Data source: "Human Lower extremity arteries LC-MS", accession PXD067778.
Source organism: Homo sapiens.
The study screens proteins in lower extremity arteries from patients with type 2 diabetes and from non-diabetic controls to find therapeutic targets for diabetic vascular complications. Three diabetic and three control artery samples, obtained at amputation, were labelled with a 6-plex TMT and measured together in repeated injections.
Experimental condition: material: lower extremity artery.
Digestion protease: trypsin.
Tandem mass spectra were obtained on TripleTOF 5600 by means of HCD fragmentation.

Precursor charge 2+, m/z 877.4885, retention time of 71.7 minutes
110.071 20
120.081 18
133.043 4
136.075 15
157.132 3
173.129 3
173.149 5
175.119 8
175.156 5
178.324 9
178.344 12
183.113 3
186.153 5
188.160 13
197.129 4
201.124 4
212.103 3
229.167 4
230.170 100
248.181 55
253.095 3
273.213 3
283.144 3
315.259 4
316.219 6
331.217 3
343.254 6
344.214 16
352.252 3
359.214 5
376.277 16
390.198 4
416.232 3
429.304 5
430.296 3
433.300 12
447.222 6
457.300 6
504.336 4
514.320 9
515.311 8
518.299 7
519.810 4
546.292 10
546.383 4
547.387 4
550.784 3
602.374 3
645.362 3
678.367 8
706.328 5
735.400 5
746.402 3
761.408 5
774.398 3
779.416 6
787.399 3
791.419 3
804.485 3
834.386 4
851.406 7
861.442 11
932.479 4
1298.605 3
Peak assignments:
y1 +K(+229.16): 376.277
y2 +G: 433.300
y3 +L: 546.383
b1 +(+229.16)-N: 344.214
b2 +L: 457.300
b3 +G: 514.320
b4 +M: 645.362
b5 +T: 746.402
b6 +D: 861.442
b7 +A: 932.479
y5-H2O: 804.485
a1: 316.219
a2: 429.304
immonium F: 120.081
cleaved tag: 230.170
Best candidate: (+229.16)-NLGMTDAFELGK(+229.16)
Probability correct: 0.90
Modifications: a TMT 6/10/11-plex tag on the N-terminus and a TMT 6/10/11-plex tag on K12
Explained intensity: 41%
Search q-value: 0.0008